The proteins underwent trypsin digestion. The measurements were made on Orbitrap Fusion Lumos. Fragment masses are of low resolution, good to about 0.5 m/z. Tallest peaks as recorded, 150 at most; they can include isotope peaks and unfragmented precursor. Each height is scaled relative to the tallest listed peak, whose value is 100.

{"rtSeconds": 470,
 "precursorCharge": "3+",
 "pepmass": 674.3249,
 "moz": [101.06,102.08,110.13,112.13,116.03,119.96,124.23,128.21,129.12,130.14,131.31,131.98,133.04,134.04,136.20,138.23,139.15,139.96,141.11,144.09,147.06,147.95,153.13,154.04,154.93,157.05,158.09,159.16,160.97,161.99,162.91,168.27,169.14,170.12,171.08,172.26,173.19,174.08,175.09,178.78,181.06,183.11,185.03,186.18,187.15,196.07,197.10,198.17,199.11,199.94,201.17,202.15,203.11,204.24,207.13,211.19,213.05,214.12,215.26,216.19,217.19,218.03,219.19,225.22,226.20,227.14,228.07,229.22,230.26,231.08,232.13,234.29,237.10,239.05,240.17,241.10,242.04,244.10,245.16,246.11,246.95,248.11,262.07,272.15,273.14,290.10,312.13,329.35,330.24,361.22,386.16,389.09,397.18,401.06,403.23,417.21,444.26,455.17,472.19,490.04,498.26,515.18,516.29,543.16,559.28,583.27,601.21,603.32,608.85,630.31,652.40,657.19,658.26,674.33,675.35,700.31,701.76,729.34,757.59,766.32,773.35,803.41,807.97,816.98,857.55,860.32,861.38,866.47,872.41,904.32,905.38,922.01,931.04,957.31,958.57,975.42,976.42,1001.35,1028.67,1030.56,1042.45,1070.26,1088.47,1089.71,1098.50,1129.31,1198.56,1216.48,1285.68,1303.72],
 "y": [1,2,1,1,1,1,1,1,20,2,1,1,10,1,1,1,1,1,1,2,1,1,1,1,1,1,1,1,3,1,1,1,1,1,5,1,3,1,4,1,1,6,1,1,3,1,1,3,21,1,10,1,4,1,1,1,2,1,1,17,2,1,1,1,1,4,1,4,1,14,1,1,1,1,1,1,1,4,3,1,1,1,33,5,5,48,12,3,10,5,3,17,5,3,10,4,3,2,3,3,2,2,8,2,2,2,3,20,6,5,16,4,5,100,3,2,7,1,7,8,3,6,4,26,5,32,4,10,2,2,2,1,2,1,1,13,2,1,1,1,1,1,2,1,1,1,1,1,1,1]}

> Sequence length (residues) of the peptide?
Residues: 18.

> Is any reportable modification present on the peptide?
Yes. To report: carbamidomethylation on C1.

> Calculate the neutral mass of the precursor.
2019.953 Da, the result of (m/z minus 1.00728) times 3.

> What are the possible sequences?
C(cam)EVTEVSKLDGEASINNR (almost certain)

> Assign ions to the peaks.
* 175.09 = y1
* 403.23 = y3
* 516.29 = y4
* 603.32 = y5
* 803.41 = y7
* 860.32 = y8
* 975.42 = y9
* 1088.47 = y10
* 608.85 = y11²⁺
* 652.40 = y12²⁺
* 701.76 = y13²⁺
* 766.32 = y14²⁺
* 816.98 = y15²⁺
* 866.47 = y16²⁺
* 931.04 = y17²⁺
* 290.10 = b2
* 389.09 = b3
* 158.09 = y1-NH3
* 386.16 = y3-NH3
* 498.26 = y4-H2O
* 757.59 = y14-H2O²⁺
* 857.55 = y16-H2O²⁺
* 472.19 = b4-H2O
* 700.31 = b6-H2O
* 133.04 = a1
* 262.07 = a2
* 361.22 = a3
* 861.38 = y8 M+1
* 976.42 = y9 M+1